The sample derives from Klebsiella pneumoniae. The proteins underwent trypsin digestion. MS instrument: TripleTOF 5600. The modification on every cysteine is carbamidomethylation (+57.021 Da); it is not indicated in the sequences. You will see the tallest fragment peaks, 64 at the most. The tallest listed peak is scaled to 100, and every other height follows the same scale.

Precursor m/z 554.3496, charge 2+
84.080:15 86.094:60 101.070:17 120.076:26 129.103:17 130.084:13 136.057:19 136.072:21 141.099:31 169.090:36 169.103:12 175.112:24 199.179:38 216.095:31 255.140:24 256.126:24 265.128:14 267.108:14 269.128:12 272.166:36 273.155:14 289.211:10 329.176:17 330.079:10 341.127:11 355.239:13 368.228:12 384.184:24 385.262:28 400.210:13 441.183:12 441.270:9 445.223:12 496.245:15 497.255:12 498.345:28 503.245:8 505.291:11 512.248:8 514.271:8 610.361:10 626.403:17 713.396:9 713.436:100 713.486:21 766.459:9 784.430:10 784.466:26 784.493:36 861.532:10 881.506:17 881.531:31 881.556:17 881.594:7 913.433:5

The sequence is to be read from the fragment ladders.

Precursor at m/z 554.3496 and 2+, hence neutral mass 1106.685 Da.

Start at 19.018 (water plus a proton) and follow the y series from the C-terminus:
y ion 385.262: +366.244 = a gap (residues unknown)
y ion 498.345: +113.083 = L/I
y ion 626.403: +128.058 = Q
y ion 713.436: +87.033 = S
y ion 784.466: +71.030 = A
y ion 881.531: +97.065 = P
From the final y ion to the whole peptide (MH+): 226.16 = maybe L/I + L/I

Reading, N- to C-terminus: [gap 226.16]PASQL[gap 366.244] (unresolved stretches are given as masses). Any L could be I.

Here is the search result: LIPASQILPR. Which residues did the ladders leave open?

Gap 226.16 -> LI (226.168)
Gap 366.244 -> LPR (366.238)
Peptide mass: 1106.681 Da (calculated).

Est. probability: 0.99
Fragment annotation:
y3: 385.26
y4: 498.35
y5: 626.40
y6: 713.44
y7: 784.47
y8: 881.53
y8^2: 441.27
b6: 610.36
y3-17: 368.23
y7-18: 766.46
a2: 199.18
internal QIL: 355.24